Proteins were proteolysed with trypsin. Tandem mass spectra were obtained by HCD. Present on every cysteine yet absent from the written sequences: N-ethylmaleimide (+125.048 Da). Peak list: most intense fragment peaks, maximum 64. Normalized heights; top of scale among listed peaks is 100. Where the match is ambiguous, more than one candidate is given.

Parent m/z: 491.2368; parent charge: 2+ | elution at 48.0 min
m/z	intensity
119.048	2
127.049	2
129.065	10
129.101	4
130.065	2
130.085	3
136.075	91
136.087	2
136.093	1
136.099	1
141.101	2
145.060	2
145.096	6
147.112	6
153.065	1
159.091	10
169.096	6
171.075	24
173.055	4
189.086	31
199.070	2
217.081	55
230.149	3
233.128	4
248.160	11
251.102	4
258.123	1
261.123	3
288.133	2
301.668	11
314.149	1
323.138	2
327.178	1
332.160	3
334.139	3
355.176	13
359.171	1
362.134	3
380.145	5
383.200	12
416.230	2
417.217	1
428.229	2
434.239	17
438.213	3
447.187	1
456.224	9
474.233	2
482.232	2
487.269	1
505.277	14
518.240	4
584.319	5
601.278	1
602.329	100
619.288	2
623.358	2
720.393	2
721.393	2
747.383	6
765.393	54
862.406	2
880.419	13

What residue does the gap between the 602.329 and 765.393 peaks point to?
Subtraction gives 163.064, which matches the residue mass of tyrosine (Y) (163.063).

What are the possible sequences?
TDYPAWTK
Assignment confidence: near certain, 99%

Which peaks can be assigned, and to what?
129.10 -> y1-H2O, 130.09 -> y1-NH3, 136.08 -> immonium Y, 141.10 -> int PA-CO, 147.11 -> y1, 159.09 -> immonium W, 169.10 -> int PA, 189.09 -> a2, 199.07 -> b2-H2O, 217.08 -> b2, 230.15 -> y2-H2O, 233.13 -> int YP-CO, 248.16 -> y2, 258.12 -> int AW, 261.12 -> int YP, 288.13 -> int WT, 301.67 -> y5^2, 332.16 -> int YPA, 355.18 -> int PAW, 359.17 -> int AWT, 362.13 -> b3-H2O, 380.15 -> b3, 383.20 -> y6^2, 416.23 -> y3-H2O, 417.22 -> y3-NH3, 434.24 -> y3, 447.19 -> int DYPA, 456.22 -> int PAWT, 482.23 -> p-H2O^2, 487.27 -> y4-H2O, 505.28 -> y4, 518.24 -> int YPAW, 584.32 -> y5-H2O, 602.33 -> y5, 747.38 -> y6-H2O, 765.39 -> y6, 862.41 -> y7-H2O, 880.42 -> y7